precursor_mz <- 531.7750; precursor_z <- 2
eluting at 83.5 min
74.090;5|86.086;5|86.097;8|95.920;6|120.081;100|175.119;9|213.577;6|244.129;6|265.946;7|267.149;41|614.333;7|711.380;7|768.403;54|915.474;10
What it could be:
1. FFGPYLYR (almost certain)
Modifications: none
Chemical formula: C55H71N11O11
Precursor mass error: +1.9 ppm
Intensity explained: 87%
Backbone bonds with an ion: 5 of 7
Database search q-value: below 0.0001
Marked peaks:
* 86.097 = L/I immonium
* 120.081 = F immonium
* 175.119 = y1
* 267.149 = a2
* 614.333 = y4
* 711.380 = y5
* 768.403 = y6
* 915.474 = y7

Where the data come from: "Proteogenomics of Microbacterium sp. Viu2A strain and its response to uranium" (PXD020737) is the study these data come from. Species: Microbacterium sp. The sample: strain: Viu2A. Proteolysis was carried out with trypsin. The data come from Q Exactive HF.